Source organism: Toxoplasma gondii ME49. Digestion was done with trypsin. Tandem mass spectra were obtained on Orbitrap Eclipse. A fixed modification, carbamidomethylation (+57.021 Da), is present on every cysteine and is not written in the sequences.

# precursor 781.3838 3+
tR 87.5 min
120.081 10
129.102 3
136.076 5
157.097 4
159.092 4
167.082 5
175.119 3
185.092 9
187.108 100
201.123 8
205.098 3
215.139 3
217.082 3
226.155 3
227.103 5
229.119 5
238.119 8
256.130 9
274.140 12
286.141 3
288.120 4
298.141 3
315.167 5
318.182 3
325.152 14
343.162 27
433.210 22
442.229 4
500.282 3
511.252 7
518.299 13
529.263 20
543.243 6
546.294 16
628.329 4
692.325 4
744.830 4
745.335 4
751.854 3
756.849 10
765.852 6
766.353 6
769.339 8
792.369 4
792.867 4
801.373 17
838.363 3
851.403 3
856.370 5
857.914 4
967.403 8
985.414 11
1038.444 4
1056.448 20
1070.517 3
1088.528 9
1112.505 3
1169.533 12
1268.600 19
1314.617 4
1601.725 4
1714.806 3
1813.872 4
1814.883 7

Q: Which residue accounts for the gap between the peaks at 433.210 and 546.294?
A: Gap of 113.084 observed, consistent with residue mass 113.084 for leucine or isoleucine (L/I).

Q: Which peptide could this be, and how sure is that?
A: FGIDIPKDDSPESEALVPSASPA 99%

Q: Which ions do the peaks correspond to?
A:
mz,ion
187.11,y2
343.16,int. PSAS
433.21,b4
529.26,y6
801.37,b15²⁺
546.29,b5
518.30,a5
274.14,y3
756.85,b14-H2O²⁺
120.08,imm(F)
1088.53,b10
256.13,y3-H2O
185.09,int. SP
201.12,int. ID-CO
511.25,y6-H2O
766.35,b14²⁺ 13C
543.24,int. PKDDS
765.85,b14²⁺
167.08,int. SP-H2O
227.10,int. PE
229.12,int. ID
628.33,y7
157.10,int. SP-CO
792.87,b15-H2O²⁺ 13C
1314.62,b12
792.37,b15-H2O²⁺
288.12,int. SEA
857.91,b16²⁺
692.33,b13-H2O²⁺
1601.73,b15
318.18,b3
205.10,b2
1070.52,b10-H2O
217.08,int. ES
226.16,int. PK
286.14,int. GID
1714.81,b16

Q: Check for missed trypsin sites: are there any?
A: Uncut after K7; total 1.